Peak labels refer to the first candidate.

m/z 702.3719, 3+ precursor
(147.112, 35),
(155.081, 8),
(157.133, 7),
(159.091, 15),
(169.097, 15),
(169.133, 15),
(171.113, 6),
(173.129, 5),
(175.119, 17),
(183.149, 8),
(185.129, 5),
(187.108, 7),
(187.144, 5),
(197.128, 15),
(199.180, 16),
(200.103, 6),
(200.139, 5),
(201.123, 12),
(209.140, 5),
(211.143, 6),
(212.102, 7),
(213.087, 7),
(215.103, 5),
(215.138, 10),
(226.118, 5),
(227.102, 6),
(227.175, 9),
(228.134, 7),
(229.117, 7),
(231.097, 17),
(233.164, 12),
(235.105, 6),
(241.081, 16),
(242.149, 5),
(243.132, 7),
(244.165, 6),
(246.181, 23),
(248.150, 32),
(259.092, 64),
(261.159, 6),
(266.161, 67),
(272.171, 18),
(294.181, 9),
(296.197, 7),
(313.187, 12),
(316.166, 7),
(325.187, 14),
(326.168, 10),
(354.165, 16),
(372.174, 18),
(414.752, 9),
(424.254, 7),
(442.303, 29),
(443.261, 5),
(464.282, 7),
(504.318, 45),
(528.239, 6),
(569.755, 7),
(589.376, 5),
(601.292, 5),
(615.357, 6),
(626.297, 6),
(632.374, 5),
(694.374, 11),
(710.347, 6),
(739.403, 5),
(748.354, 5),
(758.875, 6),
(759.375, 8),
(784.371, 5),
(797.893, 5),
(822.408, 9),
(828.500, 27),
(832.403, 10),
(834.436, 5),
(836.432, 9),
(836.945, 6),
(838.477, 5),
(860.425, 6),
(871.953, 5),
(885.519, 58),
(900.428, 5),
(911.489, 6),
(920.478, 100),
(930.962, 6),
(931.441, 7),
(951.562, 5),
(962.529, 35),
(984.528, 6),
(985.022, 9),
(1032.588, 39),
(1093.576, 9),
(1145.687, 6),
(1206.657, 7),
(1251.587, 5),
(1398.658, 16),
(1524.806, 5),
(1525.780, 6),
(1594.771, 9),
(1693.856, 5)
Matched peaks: no assignments
Candidate peptides: no peptide assigned
Neutral mass: 2104.094 Da

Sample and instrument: Species listed for the study: Homo sapiens and Mus musculus. Proteolysis was carried out with trypsin. Instrument used: Q Exactive.